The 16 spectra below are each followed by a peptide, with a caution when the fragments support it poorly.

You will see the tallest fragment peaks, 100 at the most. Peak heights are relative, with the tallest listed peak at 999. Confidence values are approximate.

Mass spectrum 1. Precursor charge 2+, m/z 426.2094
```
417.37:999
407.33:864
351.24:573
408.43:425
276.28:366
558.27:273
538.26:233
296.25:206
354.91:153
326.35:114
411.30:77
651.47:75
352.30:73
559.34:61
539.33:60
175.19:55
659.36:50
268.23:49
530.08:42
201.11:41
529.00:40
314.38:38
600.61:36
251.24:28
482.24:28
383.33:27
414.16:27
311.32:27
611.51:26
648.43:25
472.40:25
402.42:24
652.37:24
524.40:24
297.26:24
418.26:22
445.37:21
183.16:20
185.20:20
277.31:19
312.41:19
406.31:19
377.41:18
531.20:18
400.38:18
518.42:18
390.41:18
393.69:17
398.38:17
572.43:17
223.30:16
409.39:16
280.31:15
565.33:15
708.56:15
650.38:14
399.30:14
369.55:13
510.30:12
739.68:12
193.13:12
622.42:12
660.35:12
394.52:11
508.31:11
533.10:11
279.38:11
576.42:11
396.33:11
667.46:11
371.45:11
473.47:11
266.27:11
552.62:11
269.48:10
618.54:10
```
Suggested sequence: EALMMTR (prob. 0.60)
Fragment annotation:
y1 175.19
b2 201.11
y2 276.28
b3-H2O 296.25
b3 314.38
y5++ 326.35
y3 407.33
prec-H2O++ 417.37
b4 445.37
y4 538.26
y4 isotope 539.33
b5-H2O 558.27
b5-H2O isotope 559.34
y5 651.47
y5 isotope 652.37
b6-H2O 659.36
b6-H2O isotope 660.35

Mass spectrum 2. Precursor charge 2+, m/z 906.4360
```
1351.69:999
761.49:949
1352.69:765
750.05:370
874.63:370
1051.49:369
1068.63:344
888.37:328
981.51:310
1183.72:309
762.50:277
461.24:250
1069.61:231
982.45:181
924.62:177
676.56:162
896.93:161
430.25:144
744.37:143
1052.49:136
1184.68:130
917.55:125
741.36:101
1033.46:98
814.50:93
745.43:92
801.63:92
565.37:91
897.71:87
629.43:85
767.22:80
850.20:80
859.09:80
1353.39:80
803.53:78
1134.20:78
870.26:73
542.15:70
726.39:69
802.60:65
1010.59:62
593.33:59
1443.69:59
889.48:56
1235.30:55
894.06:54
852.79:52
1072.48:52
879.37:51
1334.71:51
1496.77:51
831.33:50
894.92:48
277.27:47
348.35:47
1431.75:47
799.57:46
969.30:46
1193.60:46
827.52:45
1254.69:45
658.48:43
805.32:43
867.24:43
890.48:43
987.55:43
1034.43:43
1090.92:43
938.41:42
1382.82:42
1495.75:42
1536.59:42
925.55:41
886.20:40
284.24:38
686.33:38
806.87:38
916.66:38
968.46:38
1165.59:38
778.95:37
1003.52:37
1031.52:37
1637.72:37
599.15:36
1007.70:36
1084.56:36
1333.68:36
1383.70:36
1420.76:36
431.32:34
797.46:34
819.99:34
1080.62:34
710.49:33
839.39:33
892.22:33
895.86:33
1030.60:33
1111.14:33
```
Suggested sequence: no reliable match

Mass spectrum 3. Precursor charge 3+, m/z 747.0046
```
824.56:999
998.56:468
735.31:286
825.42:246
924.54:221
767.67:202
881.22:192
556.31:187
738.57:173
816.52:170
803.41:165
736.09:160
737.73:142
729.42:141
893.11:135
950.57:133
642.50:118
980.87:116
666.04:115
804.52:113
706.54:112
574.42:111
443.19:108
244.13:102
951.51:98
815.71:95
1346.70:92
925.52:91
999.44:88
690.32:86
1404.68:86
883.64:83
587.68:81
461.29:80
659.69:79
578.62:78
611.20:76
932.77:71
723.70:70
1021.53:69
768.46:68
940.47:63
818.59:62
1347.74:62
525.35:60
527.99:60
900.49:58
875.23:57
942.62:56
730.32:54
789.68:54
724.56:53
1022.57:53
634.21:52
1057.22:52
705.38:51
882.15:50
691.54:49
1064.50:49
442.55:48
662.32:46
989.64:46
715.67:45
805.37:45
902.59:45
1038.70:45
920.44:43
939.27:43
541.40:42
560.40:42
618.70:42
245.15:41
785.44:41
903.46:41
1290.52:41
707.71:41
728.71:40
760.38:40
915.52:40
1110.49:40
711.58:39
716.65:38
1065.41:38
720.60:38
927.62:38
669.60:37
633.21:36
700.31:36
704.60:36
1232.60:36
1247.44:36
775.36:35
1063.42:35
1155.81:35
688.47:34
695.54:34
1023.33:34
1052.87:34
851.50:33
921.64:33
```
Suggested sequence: EDFSINSYQQDFHTAPDPK (prob. 0.95)
Modifications: none
Fragment annotation:
y2 244.13
y15+++ 587.68
y11++ 642.50
y17+++ 666.04
b6 706.54
b6 isotope 707.71
b12++ 737.73
y13++ 767.67
b7-H2O 775.36
y14++ 824.56
y15++ 881.22
b15-H2O++ 883.64
y16++ 924.54

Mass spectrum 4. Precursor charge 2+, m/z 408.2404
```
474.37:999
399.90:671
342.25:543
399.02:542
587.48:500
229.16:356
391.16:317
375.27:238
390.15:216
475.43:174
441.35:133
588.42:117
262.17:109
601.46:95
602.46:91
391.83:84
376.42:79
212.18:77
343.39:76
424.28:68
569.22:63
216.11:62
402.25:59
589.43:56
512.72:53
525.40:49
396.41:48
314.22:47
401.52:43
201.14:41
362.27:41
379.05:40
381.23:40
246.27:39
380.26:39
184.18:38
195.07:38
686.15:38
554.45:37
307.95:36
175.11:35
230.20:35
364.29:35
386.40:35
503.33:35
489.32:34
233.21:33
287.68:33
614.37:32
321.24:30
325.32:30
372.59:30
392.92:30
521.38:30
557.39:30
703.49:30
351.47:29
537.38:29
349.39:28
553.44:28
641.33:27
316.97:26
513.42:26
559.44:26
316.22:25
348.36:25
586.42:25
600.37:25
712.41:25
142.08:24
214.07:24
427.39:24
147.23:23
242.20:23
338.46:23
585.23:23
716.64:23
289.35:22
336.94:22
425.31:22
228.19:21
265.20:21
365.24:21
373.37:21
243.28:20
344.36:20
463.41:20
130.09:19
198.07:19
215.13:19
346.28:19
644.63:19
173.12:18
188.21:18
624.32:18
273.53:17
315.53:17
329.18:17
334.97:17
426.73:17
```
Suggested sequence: NNIVISR (prob. 0.90)
Modifications: none
Fragment annotation:
y1 175.11
a2 201.14
b2-NH3 212.18
b2 229.16
y2 262.17
a3 314.22
b3 342.25
y3 375.27
y3 isotope 376.42
prec-H2O++ 399.02
b4-NH3 424.28
b4-NH3 isotope 425.31
b4 441.35
y4 474.37
y4 isotope 475.43
b5-NH3 537.38
b5 554.45
y5 587.48
y5 isotope 588.42
b6 641.33

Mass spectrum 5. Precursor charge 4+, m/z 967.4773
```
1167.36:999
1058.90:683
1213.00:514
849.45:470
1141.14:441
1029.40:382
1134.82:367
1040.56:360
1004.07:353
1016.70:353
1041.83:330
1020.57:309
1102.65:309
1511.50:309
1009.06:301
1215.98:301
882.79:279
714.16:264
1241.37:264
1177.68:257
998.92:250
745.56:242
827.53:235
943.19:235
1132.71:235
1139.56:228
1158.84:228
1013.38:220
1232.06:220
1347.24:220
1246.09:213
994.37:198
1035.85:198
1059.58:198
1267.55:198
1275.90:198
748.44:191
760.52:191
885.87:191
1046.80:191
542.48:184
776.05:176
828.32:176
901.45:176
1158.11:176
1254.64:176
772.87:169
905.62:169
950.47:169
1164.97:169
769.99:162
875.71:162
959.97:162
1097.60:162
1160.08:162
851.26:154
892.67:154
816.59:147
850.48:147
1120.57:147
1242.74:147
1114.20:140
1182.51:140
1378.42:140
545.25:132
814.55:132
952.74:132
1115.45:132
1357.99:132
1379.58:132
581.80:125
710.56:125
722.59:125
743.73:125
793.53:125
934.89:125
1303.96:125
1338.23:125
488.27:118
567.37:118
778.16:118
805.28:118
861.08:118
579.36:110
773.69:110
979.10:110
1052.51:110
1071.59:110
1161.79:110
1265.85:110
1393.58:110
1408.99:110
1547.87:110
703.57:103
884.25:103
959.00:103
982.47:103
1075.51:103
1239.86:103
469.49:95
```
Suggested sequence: not identified

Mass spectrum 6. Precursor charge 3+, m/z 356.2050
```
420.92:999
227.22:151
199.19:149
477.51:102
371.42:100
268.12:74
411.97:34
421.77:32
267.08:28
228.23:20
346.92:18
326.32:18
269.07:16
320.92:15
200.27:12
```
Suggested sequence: LLVTAAEHGR (prob. 0.90)
Modifications: none
Fragment annotation:
a2 199.19
b2 227.22
y7++ 371.42
y8++ 420.92
y9++ 477.51

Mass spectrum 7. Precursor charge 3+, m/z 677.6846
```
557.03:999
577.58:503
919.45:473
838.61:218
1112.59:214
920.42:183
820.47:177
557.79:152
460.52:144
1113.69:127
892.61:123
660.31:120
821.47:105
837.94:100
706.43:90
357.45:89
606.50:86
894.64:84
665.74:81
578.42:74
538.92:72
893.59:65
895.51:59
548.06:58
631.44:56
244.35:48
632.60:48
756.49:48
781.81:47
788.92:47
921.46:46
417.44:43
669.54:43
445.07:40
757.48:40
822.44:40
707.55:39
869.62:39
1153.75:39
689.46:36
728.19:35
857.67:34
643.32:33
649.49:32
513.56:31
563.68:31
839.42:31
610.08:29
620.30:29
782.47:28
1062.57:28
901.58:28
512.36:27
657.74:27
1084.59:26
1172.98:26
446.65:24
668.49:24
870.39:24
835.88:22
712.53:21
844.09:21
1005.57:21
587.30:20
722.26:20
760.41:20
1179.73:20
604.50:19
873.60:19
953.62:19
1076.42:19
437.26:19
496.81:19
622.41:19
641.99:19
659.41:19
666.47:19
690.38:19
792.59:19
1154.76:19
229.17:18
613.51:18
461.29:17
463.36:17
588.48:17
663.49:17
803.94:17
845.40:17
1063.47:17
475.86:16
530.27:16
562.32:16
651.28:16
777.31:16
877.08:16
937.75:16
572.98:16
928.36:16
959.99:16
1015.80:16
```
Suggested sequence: VM(ox)VEDVMVPDSTEILLPK (prob. 0.85)
Modifications: oxidation on M2
Fragment annotation:
y2 244.35
y3 357.45
b8++ 460.52
y10++ 557.03
y11++ 606.50
b12++ 660.31
b6 689.46
b6 isotope 690.38
y6 712.53
b7 820.47
b7 isotope 821.47
b15++ 837.94
b16++ 894.64
b8 919.45
b8 isotope 920.42
y10 1112.59
y10 isotope 1113.69

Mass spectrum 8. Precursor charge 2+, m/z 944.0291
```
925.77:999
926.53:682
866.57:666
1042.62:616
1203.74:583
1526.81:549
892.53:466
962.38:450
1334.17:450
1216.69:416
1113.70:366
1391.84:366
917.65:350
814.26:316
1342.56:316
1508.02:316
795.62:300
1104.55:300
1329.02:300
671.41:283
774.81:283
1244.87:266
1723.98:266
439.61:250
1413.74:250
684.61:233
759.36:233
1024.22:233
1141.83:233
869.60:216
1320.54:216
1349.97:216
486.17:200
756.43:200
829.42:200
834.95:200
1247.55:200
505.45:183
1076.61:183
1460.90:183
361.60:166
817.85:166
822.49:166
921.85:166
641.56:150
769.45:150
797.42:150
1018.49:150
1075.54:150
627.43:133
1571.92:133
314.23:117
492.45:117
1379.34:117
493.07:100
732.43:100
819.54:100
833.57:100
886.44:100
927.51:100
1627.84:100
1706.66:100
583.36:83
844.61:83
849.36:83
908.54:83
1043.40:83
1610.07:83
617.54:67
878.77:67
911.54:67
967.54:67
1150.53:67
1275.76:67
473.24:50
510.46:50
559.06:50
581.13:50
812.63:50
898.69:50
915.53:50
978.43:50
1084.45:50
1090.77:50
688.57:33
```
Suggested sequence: TVLIDTMATEQPIITIK (prob. 0.99)
Modifications: none
Fragment annotation:
b3 314.23
y6 684.61
b7-H2O 756.43
y7 812.63
y9 1042.62
b10 1075.54
y10 1113.70
b11 1203.74
y11 1244.87
b13 1413.74
y13 1460.90
b14 1526.81
b15 1627.84
b16-NH3 1723.98

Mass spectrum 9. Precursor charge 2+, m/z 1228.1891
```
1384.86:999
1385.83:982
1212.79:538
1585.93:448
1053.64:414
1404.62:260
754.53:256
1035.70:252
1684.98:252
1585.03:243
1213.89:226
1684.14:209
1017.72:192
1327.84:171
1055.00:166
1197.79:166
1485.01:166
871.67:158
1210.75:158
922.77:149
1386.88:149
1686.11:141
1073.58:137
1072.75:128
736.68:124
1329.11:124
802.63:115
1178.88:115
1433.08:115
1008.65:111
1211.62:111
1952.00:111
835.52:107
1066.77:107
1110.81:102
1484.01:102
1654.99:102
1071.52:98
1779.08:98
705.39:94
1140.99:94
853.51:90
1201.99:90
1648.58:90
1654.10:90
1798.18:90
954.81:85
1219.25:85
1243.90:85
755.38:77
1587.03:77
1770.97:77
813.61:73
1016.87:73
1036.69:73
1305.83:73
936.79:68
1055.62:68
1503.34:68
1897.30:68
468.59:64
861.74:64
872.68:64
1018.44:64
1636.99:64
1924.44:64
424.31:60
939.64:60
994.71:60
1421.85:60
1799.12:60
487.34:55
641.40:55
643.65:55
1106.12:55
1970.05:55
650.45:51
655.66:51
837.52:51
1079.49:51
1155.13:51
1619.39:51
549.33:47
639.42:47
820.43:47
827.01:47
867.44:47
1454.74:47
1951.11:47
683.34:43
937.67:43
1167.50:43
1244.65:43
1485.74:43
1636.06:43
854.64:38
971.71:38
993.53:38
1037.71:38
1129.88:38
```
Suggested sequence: AGATLSGTIVTVGDPVTIDSIQIVK (prob. 0.90)
Modifications: none
Fragment annotation:
y4 487.34
b8-H2O 641.40
b9-H2O 754.53
b9-H2O isotope 755.38
y7 802.63
b10-H2O 853.51
b10-H2O isotope 854.64
b10 871.67
b10 isotope 872.68
b12-H2O 1053.64
b13-H2O 1110.81
y11 1212.79
y11 isotope 1213.89
prec-H2O++ 1219.25
b14 1243.90
y12 1327.84
y13 1384.86
y13 isotope 1385.83
b16-H2O 1421.85
y14 1484.01
y15 1585.03
b18-H2O 1636.06
b18-NH3 1636.99
b18 1654.10
b18 isotope 1654.99
y16 1684.14
y16 isotope 1684.98
y17-H2O 1779.08
b21-H2O 1951.11

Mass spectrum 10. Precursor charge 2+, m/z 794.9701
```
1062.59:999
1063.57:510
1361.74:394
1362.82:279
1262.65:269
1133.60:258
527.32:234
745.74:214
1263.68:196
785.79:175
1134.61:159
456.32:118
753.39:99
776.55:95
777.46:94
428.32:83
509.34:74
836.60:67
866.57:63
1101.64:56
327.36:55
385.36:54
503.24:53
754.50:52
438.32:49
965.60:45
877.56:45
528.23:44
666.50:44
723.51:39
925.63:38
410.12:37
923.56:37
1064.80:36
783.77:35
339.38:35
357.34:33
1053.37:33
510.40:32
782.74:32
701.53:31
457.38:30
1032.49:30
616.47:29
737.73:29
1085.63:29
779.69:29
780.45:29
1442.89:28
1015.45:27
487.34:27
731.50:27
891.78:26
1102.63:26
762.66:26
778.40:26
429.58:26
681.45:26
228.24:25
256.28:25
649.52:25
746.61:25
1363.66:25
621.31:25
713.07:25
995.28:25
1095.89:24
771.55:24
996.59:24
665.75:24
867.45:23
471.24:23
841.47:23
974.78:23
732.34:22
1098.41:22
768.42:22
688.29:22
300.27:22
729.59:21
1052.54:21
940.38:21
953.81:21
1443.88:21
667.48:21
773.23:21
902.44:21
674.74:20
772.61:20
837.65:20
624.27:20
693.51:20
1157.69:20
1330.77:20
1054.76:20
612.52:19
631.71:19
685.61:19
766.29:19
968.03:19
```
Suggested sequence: VKVEAPVLSYATALK (prob. 0.99)
Modifications: none
Fragment annotation:
b2 228.24
b3 327.36
a4 428.32
b4-H2O 438.32
b4 456.32
b4 isotope 457.38
y5 503.24
b5-H2O 509.34
b5 527.32
b5 isotope 528.23
b6 624.27
y6 666.50
y6 isotope 667.48
b7 723.51
y14++ 745.74
y7 753.39
y7 isotope 754.50
prec-H2O++ 785.79
b8 836.60
b8 isotope 837.65
y8 866.57
y8 isotope 867.45
b9 923.56
y9 965.60
y10 1062.59
y10 isotope 1063.57
y11 1133.60
y11 isotope 1134.61
b11 1157.69
y12 1262.65
y12 isotope 1263.68
y13 1361.74
y13 isotope 1362.82
b14 1442.89
b14 isotope 1443.88

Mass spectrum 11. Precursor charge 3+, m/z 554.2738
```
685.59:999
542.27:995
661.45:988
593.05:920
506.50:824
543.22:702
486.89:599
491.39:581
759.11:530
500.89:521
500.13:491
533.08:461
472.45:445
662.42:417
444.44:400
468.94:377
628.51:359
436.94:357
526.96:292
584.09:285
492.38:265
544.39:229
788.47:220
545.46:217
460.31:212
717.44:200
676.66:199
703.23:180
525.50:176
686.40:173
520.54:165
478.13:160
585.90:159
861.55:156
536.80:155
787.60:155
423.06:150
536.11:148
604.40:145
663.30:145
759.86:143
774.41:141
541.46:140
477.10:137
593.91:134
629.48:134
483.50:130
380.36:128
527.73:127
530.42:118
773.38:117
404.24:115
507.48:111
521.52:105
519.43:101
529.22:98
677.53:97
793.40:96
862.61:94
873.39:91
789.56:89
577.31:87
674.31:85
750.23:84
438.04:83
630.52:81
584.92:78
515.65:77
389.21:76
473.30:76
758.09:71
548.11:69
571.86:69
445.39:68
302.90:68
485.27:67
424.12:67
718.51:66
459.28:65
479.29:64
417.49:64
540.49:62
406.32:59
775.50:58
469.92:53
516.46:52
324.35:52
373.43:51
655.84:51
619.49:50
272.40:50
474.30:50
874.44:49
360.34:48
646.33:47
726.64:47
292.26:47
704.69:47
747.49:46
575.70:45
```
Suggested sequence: SGM(ox)NAWHSLGLSTVGK (prob. 0.99)
Modifications: oxidation on M3
Fragment annotation:
b3 292.26
y4 404.24
b4 406.32
b8++ 444.44
b5 477.10
y5 491.39
y10++ 500.13
b9++ 500.89
y14+++ 506.50
b10++ 529.22
b11++ 585.90
y11++ 593.05
y6 604.40
y12++ 628.51
y7 661.45
y7 isotope 662.42
y13++ 685.59
y14++ 759.11
y8 774.41
y8 isotope 775.50
y15++ 787.60
y9 861.55
y9 isotope 862.61

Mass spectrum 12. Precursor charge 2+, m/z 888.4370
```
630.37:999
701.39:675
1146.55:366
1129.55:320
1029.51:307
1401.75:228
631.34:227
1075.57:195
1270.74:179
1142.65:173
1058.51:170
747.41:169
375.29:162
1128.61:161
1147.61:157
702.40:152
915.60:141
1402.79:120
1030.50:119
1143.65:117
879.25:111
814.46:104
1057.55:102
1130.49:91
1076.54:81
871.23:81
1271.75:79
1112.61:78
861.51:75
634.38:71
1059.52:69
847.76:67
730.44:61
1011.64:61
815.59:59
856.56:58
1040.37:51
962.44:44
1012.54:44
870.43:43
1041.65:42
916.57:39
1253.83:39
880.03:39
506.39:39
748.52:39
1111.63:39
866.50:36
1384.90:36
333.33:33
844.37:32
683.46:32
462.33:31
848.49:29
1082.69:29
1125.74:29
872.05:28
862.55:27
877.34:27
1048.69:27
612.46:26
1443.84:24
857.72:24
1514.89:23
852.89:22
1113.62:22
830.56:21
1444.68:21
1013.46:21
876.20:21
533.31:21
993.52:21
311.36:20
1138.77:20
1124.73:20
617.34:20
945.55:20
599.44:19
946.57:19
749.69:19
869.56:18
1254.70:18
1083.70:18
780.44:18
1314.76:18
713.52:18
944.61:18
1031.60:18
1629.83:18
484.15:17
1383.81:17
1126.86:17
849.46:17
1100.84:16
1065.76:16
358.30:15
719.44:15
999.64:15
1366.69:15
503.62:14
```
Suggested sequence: M(ox)NIMQLNTLAPAEGEK (prob. 0.99)
Modifications: oxidation on M1
Fragment annotation:
y3 333.33
b3 375.29
y4 462.33
y5 533.31
y6 630.37
y6 isotope 631.34
b5 634.38
y7-H2O 683.46
y7 701.39
y7 isotope 702.40
b6-NH3 730.44
b6 747.41
b6 isotope 748.52
y8 814.46
y8 isotope 815.59
b7-NH3 844.37
b7 861.51
b7 isotope 862.55
prec-H2O++ 879.25
y9 915.60
y9 isotope 916.57
b8 962.44
y10-H2O 1011.64
y10 1029.51
y10 isotope 1030.50
b9-H2O 1057.55
b9-NH3 1058.51
b9-NH3 isotope 1059.52
b9 1075.57
b9 isotope 1076.54
b10-H2O 1128.61
b10-NH3 1129.55
b10-NH3 isotope 1130.49
y11 1142.65
y11 isotope 1143.65
b10 1146.55
b10 isotope 1147.61
y12 1270.74
y12 isotope 1271.75
y13 1401.75
y13 isotope 1402.79
b13 1443.84
b13 isotope 1444.68
y14 1514.89
b15 1629.83

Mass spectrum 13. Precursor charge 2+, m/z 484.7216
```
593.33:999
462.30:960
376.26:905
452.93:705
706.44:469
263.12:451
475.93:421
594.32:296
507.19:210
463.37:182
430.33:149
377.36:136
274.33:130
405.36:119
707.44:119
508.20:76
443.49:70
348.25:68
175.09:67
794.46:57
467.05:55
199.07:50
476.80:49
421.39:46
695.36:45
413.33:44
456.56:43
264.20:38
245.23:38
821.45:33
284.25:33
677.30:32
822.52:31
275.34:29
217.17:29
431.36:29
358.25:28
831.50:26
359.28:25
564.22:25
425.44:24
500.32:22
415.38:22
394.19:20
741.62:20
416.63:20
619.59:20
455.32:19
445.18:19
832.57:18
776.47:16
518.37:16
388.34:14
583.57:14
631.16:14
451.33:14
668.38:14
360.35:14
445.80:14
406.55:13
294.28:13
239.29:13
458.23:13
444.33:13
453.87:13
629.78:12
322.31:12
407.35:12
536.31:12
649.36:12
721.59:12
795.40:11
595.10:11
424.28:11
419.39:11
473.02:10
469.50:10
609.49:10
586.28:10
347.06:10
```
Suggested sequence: M(ox)DLMGMVR (prob. 0.99)
Modifications: oxidation on M1
Fragment annotation:
y1 175.09
b2-H2O 245.23
b2 263.12
y2 274.33
a3 348.25
b3-H2O 358.25
b3 376.26
b3 isotope 377.36
y3 405.36
y3 isotope 406.55
y4 462.30
y4 isotope 463.37
prec-H2O++ 475.93
b4 507.19
b4 isotope 508.20
b5 564.22
y5 593.33
y5 isotope 594.32
b6-H2O 677.30
b6 695.36
y6 706.44
y6 isotope 707.44
b7 794.46
b7 isotope 795.40
y7 821.45

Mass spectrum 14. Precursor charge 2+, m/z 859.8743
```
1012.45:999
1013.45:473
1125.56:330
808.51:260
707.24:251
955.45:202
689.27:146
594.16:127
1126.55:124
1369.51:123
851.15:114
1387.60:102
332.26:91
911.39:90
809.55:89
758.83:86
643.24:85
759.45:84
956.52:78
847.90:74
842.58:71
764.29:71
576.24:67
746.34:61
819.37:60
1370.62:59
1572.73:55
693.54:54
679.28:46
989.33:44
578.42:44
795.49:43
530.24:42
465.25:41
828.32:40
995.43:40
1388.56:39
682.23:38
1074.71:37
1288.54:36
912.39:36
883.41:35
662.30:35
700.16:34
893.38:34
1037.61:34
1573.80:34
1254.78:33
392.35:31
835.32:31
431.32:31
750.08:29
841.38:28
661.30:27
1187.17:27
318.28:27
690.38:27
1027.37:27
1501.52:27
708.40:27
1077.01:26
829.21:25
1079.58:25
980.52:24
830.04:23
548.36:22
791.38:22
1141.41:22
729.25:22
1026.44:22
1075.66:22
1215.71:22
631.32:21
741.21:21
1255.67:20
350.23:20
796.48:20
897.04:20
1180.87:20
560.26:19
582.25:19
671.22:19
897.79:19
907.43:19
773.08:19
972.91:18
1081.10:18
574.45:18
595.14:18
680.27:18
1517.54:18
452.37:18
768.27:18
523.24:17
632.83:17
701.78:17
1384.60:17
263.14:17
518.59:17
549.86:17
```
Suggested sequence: AMM(ox)DEIGFDDFVNAK (prob. 0.90); or AM(ox)MDEIGFDDFVNAK (prob. 0.05)
The site of the modification is ambiguous.
Modifications: oxidation on M3
Fragment annotation, taking the likeliest candidate:
y3 332.26
y4 431.32
b4 465.25
b5-H2O 576.24
y5 578.42
b5 594.16
b5 isotope 595.14
a6 679.28
b6-H2O 689.27
b6-H2O isotope 690.38
b6 707.24
b6 isotope 708.40
b7-H2O 746.34
y13++ 758.83
b7 764.29
y7-NH3 791.38
y7 808.51
y7 isotope 809.55
prec-H2O++ 851.15
a8 883.41
b8-H2O 893.38
b8 911.39
b8 isotope 912.39
y8 955.45
y8 isotope 956.52
y9-NH3 995.43
y9 1012.45
y9 isotope 1013.45
b9 1026.44
y10 1125.56
y10 isotope 1126.55
b10 1141.41
b11 1288.54
b12-H2O or y12 1369.51
b12 1387.60
b12 isotope 1388.56
b13 1501.52
b14 1572.73
b14 isotope 1573.80

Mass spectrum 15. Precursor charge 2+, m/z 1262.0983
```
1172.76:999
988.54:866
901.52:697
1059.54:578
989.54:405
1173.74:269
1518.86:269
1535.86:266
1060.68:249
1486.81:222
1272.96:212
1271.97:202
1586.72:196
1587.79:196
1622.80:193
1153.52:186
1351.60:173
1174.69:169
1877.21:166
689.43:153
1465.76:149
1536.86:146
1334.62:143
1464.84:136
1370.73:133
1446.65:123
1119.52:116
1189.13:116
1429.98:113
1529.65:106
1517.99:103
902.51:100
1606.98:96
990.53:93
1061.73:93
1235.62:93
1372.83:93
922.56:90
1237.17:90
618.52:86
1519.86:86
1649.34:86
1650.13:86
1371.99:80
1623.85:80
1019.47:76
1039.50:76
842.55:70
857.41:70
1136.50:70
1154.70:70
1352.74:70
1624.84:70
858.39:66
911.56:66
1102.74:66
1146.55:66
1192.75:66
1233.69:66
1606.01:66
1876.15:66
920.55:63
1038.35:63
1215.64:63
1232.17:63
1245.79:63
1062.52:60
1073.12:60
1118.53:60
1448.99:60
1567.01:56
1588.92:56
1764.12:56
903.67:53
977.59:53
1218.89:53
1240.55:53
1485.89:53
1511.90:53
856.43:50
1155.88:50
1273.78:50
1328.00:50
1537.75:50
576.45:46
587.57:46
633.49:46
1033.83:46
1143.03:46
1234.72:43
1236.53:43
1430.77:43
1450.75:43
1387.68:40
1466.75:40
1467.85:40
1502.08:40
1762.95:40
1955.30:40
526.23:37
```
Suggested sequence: TMQDGDLNYDVVIASPDAMGVVGR (prob. 0.99)
Modifications: none
Fragment annotation:
y6 618.52
y7 689.43
b8-H2O 857.41
y9 901.52
y9 isotope 902.51
y10 988.54
y10 isotope 989.54
b9 1038.35
y11 1059.54
y11 isotope 1060.68
b10-NH3 1136.50
b10 1153.52
y12 1172.76
y12 isotope 1173.74
b11-NH3 1235.62
b11-NH3 isotope 1236.53
b12-NH3 1334.62
b12 1351.60
y14 1370.73
b13-H2O 1446.65
b13 1464.84
b13 isotope 1465.76
y15-H2O 1467.85
y15 1485.89
b14 1535.86
b14 isotope 1536.86
b15 1622.80
b15 isotope 1623.85
y17 1762.95
y18 1876.15

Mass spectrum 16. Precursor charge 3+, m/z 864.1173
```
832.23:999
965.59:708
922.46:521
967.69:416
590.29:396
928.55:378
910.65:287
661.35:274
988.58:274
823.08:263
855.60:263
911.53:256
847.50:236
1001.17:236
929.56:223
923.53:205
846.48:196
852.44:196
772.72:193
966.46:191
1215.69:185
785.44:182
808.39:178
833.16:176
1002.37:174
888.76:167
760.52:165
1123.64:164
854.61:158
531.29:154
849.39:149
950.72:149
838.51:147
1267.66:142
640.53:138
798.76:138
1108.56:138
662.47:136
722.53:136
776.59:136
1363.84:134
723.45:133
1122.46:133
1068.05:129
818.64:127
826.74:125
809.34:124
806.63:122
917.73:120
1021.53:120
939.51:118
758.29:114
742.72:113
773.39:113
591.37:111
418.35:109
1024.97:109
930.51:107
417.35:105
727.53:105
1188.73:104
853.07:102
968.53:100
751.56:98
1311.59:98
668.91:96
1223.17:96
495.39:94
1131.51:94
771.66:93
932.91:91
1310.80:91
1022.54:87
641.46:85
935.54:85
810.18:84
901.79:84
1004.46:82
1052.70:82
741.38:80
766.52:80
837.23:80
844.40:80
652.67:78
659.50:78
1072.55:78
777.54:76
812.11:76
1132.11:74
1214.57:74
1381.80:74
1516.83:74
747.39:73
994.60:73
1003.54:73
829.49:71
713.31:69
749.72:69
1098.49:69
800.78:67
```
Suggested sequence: TNLTGGITGLPLESQSVNFAPTSASK (prob. 0.99)
Modifications: none
Fragment annotation:
y6 590.29
y6 isotope 591.37
y7 661.35
b8-NH3 741.38
b16-H2O++ 776.59
b16++ 785.44
y8 808.39
y16++ 832.23
y9 922.46
y9 isotope 923.53
b10 928.55
b10 isotope 929.56
b19++ 965.59
y19++ 967.69
b20++ 1001.17
y10-NH3 1004.46
y10 1021.53
y10 isotope 1022.54
y21++ 1052.70
y11 1108.56
y23++ 1131.51
b13 1267.66

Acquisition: The study covers Bathymodiolus thermophilus and Bathymodiolus azoricus. Recorded for this sample: material: gill tissue. Cleavage enzyme: trypsin. MS2 resolution: low (0.5 m/z tolerance).